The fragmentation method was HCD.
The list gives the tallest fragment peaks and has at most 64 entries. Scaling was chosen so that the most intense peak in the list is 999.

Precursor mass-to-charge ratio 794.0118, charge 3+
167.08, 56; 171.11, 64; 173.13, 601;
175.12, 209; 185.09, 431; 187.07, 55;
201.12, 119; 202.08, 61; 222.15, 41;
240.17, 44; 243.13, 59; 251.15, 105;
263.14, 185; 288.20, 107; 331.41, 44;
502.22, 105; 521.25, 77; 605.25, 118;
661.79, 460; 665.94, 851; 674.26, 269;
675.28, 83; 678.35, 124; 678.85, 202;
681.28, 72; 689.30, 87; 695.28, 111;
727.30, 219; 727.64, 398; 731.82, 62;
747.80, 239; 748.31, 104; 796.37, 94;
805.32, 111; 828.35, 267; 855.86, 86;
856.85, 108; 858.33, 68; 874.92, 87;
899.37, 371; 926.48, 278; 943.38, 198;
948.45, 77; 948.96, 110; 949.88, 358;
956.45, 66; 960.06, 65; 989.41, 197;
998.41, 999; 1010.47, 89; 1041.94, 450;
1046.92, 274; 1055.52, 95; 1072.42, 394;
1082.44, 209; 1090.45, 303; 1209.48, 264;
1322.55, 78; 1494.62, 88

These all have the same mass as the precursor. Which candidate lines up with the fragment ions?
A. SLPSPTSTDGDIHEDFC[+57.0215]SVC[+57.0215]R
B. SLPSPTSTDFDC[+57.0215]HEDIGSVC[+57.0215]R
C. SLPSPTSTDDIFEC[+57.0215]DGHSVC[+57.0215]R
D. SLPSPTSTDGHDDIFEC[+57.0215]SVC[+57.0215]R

Final answer: A, SLPSPTSTDGDIHEDFC[+57.0215]SVC[+57.0215]R.

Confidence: high, 99%
Fragment assignments:
175.12: y1
521.25: y4
681.28: y5
828.35: y6
943.38: y7
1072.42: y8
1209.48: y9
605.25: y9 2+
1322.55: y10
661.79: y10 2+
1494.62: y12
747.80: y12 2+
805.32: y13 2+
855.86: y14 2+
899.37: y15 2+
949.88: y16 2+
998.41: y17 2+
1041.94: y18 2+
1090.45: y19 2+
201.12: b2
989.41: y17-H2O 2+
173.13: a2
167.08: int(PS-H2O)
185.09: int(PS)
251.15: int(IH)
502.22: int(PTSTD)